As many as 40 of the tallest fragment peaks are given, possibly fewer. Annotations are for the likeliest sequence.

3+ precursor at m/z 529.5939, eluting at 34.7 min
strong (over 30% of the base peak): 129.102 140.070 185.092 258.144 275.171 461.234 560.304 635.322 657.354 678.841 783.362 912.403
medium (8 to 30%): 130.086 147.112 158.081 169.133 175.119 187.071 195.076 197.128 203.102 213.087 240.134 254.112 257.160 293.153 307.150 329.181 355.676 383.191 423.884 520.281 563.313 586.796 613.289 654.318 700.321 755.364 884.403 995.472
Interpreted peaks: {"147.11": "y_1 +K", "275.17": "y_2 +Q", "461.23": "y_4 +GE", "560.30": "y_5 +V", "657.35": "y_6 +P", "329.18": "y_6^2", "586.80": "y_10^2", "635.32": "y_11^2 +P", "423.88": "y_11^3", "678.84": "y_12^2 +S", "129.10": "y_1-H2O", "130.09": "y_1-NH3", "257.16": "y_2-H2O", "258.14": "y_2-NH3", "213.09": "b_2-H2O", "654.32": "b_6-H2O", "783.36": "b_7-H2O", "912.40": "b_8-H2O", "203.10": "a_2", "169.13": "PV-CO internal", "185.09": "SP internal", "187.07": "GE internal", "197.13": "PV internal", "383.19": "EPVG internal", "613.29": "PTREE internal"}
Top candidate: ETSPTREEPVGEQK
Estimated probability: 99%
PTMs: none
Calculated mass: 1585.7584 Da
Matched intensity: 75%
Backbone bonds with an ion: 8 of 13
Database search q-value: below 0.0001
Neutral mass: 1585.760 Da
Order taken from the database: E1-T2, T5-E8, G11-E12

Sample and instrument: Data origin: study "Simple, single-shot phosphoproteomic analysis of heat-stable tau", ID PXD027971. The study's record names Macaca mulatta and Rattus norvegicus. Cleavage enzyme: trypsin. Instrument | Q Exactive.